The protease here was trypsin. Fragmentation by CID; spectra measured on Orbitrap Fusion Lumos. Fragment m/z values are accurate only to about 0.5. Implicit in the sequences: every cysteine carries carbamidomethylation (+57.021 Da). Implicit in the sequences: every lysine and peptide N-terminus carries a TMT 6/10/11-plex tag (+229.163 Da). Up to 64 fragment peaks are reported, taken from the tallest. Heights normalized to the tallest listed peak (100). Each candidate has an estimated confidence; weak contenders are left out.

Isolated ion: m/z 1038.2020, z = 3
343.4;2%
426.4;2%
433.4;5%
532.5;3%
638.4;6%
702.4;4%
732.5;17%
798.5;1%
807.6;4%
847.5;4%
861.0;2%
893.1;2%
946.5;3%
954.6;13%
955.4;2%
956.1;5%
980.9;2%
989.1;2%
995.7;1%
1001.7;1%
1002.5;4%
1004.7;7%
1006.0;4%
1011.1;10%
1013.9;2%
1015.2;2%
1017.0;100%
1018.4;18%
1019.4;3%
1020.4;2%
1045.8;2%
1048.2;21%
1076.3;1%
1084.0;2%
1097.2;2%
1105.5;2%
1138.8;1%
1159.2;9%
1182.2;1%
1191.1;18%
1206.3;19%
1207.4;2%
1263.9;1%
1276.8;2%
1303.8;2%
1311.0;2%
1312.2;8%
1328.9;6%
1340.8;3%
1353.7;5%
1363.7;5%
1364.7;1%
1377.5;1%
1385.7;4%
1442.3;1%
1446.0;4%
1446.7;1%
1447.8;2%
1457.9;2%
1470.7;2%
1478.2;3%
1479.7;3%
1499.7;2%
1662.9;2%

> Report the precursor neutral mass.
It is 3111.584 Da, since (m/z − 1.00728) × 3 gives that value.

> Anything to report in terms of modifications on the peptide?
Yes. To report: oxidation on M2.

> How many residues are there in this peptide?
25 residues long.

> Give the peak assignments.
343.4: b1, 433.4: y2, 532.5: y3, 702.4: b4, 732.5: y5, 807.6: y13²⁺, 847.5: y6, 946.5: y7, 956.1: y16²⁺, 1004.7: y17²⁺, 1018.4: b7, 1019.4: b7+i, 1048.2: y18²⁺, 1105.5: b8, 1191.1: b20²⁺, 1206.3: y21²⁺, 1312.2: y23²⁺, 1328.9: y11, 1340.8: b23²⁺, 1353.7: b11-NH3, 1385.7: y24²⁺, 1457.9: y12, 1499.7: b12

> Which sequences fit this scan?
1) IM(ox)PDSNDSPPAEREPGEVVDSLVGK, almost certain

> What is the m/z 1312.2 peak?
The peak at m/z 1312.2 belongs to y23²⁺, i.e. the last 23 residues (PDSNDSPPAEREPGEVVDSLVGK), charge 2+.